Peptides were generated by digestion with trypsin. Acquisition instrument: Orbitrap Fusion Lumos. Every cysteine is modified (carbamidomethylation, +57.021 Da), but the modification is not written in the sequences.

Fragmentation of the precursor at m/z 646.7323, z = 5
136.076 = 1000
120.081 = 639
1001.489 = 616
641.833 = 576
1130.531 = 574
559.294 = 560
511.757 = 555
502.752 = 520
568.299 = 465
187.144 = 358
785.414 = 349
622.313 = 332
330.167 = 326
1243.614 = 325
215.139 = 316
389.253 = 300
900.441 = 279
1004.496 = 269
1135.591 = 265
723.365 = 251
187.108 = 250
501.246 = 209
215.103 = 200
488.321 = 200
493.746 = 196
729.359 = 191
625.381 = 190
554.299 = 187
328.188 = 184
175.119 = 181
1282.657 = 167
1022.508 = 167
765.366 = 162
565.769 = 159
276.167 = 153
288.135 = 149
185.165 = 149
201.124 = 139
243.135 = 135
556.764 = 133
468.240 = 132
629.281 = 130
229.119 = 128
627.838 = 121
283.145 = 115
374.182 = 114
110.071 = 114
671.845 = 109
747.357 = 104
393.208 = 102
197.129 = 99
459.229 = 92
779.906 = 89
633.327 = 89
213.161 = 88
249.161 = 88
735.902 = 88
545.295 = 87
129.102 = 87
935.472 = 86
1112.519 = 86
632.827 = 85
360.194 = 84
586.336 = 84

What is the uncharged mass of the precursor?
3228.625 Da, where the mass equals 5 times (m/z − 1.00728).

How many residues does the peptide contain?
27 residues long.

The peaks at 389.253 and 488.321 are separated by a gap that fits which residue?
gap=99.068; residue=valine (V); residue mass=99.068

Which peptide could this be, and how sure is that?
{"EHRQVDLGSLFYLTLDVLETDCHVLTR": "high, 99%"}

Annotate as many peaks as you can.
110.071  H immonium
120.081  F immonium
136.076  Y immonium
175.119  y1
185.165  int. VL-28
187.108  int. VD-28
187.144  int. LT-28
197.129  int. LT-18
201.124  int. SL
213.161  int. VL
215.103  int. VD
215.139  int. LT
229.119  int. DL
243.135  int. LE
276.167  y2
328.188  int. VDL
330.167  int. TLD
374.182  b6-18(2+)
389.253  y3
393.208  y6(2+)
468.240  b8(2+)
488.321  y4
501.246  y8(2+)
502.752  b9-18(2+)
511.757  b9(2+)
556.764  y9-18(2+)
559.294  b10-18(2+)
565.769  y9(2+)
568.299  b10(2+)
622.313  y10(2+)
625.381  y5
632.827  b11-18(2+)
633.327  b11-18(2+) 13C
641.833  b11(2+)
671.845  y11(2+)
723.365  b12(2+)
729.359  y12(2+)
747.357  b6-18
765.366  b6
779.906  b13(2+)
785.414  y6
900.441  y7
935.472  b8
1001.489  y8
1004.496  b9-18
1022.508  b9
1112.519  y9-18
1130.531  y9
1135.591  b10
1243.614  y10
1282.657  b11